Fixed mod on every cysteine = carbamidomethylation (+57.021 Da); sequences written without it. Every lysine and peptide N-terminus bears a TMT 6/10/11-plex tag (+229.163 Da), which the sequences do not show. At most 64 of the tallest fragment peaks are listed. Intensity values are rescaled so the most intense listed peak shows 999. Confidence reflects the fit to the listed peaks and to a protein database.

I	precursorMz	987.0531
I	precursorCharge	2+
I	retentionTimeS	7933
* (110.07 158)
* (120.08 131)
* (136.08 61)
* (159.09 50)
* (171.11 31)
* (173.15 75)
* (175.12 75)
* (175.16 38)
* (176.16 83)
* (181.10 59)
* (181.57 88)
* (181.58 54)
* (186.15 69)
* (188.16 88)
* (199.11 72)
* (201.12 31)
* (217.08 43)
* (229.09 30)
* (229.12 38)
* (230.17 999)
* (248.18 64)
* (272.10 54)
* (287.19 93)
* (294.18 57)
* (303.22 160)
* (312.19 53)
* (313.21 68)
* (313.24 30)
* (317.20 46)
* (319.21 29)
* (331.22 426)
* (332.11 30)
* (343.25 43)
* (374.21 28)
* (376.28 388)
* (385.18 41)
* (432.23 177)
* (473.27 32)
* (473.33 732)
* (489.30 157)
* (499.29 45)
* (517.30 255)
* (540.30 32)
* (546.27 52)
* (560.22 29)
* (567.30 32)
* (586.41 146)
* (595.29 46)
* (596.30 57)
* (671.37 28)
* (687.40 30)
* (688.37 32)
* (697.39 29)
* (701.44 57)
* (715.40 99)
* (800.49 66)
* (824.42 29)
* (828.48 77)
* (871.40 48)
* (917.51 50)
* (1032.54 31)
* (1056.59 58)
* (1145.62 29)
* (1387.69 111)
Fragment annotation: 376.28 y1 +K, 473.33 y2 +P, 586.41 y3 +I, 701.44 y4 +D, 917.51 y6 +TD, 1032.54 y7 +D, 1145.62 y8 +L, 331.22 b1 +T, 517.30 b2 +W, 715.40 b4 +PT, 828.48 b5 +I, 1056.59 b7 +LD, 1387.69 b10 +TDD, 671.37 y10-H2O++, 499.29 b2-H2O, 697.39 b4-H2O, 303.22 a1, 489.30 a2, 687.40 a4, 800.49 a5, 171.11 int(PT-CO), 181.10 int(PT-H2O), 199.11 int(PT), 201.12 int(LD-CO), 217.08 int(DT), 229.12 int(LD), 294.18 int(PTI-H2O), 312.19 int(PTI), 332.11 int(DTD), 385.18 int(WPT), 540.30 int(PTILD), 159.09 Imm-W, 230.17 intact tag
Peptide call: TWPTILDTDDIPK (near certain)
Modified residues: only the fixed ones | Elemental formula: C85[13C]8H147N17[15N]2O27 | Monoisotopic mass: 1972.0923 Da | Error: -0.3 ppm | Backbone bonds with an ion: 10 of 12 | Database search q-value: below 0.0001 | Protein's organism: Mus musculus

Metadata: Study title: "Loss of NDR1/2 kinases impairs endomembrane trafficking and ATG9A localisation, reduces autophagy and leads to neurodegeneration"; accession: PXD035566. The specimen is from Mus musculus. Recorded for this sample: strain: C57BL/6J background; material: hippocampus; time: postnatal day 20; extract: total proteome (phospho-enrichment flow-through), high-pH reversed-phase fraction; tmt mix: 5 control and 5 Ndr1/2 double knockout hippocampi; fraction: high-pH fraction 4. Protein cleavage by trypsin. These are HCD spectra acquired on Orbitrap Eclipse.